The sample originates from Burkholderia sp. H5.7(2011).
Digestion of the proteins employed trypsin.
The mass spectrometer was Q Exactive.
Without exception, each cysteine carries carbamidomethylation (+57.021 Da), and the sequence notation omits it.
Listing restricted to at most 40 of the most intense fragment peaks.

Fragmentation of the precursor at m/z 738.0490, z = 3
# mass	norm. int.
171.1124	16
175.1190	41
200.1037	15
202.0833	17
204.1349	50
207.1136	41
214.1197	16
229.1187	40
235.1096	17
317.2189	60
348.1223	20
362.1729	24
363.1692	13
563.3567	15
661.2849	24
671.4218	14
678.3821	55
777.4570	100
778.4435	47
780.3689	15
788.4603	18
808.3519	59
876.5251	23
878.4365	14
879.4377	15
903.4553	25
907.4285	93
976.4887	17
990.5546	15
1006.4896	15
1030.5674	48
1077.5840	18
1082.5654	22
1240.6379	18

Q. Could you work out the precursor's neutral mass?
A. M = (m/z − 1.00728) × 3 = 2211.125 Da.

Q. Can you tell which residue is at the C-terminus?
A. The residue is lysine (K).

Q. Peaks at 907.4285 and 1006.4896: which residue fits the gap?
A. gap=99.0611; residue=valine (V); residue mass=99.0684

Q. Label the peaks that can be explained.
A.
777.4570	y7
907.4285	b8
317.2189	y3
808.3519	b7
678.3821	y6
204.1349	y2
229.1187	internal-VE
362.1729	internal-VDF
661.2849	b6
876.5251	y8
348.1223	internal-AEM[+15.9949]
1077.5840	y10
202.0833	internal-SN
171.1124	internal-LG
214.1197	internal-NV
563.3567	y5
1006.4896	b9
990.5546	y9

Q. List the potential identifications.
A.
1) LAEM[+15.9949]EAFVVESNVVDFVLGK, probability 99%

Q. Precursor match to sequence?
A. That is an error of +5.4 ppm, since the calculated m/z is 738.0451.

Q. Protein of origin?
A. Trigger factor (tig, A0AAE8T1F5, Burkholderia cepacia), residues 409 to 428 (not unique: other genes encoding it, 1).

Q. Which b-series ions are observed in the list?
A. b6, b7, b8 and b9.